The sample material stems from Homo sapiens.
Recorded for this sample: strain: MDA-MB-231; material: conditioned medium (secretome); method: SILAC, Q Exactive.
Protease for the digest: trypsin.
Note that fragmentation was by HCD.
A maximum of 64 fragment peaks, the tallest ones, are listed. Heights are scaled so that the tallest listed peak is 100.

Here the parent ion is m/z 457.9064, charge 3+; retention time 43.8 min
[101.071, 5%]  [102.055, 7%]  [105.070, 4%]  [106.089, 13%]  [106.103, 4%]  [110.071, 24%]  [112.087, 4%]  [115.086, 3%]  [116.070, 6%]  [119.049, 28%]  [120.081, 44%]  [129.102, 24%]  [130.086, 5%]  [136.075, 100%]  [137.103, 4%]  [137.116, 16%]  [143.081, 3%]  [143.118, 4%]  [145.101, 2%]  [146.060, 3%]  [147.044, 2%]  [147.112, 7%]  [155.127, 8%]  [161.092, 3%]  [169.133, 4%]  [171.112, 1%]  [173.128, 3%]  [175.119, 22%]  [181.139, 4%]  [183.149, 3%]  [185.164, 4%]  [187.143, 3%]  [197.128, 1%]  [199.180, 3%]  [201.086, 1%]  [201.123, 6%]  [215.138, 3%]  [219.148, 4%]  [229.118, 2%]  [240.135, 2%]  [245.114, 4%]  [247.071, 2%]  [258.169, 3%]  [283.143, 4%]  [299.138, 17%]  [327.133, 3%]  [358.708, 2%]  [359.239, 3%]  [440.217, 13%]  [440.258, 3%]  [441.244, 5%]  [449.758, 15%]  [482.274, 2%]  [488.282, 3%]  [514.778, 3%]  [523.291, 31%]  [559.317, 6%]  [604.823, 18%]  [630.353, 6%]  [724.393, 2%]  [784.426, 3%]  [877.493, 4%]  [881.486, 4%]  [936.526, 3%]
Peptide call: YYFPVRELER
Probability correct: 0.90
Competing matches: none
Modified residues: none | Chemical formula: C65H94N16O17 | Precursor mass error: -0.7 ppm | Matched intensity: 52% | Cleavages seen: 4 of 9 | From protein: Heparan-sulfate 6-O-sulfotransferase 1 (HS6ST1, O60243) | Species: Homo sapiens | Observed mass: 1370.697 Da | Order taken from the database: P4-E9
Ions assigned: 175.119 = y1 +R, 449.758 = y7++, 523.291 = y8++ +F, 604.823 = y9++ +Y, 327.133 = b2 +YY, 784.426 = y6-NH3, 881.486 = y7-NH3, 441.244 = y7-NH3++, 514.778 = y8-NH3++, 299.138 = a2, 169.133 = PV-CO internal, 197.128 = PV internal, 482.274 = PVRE internal, 724.393 = PVRELE internal, 102.055 = imm E, 112.087 = imm R-NH3, 120.081 = imm F, 136.075 = imm Y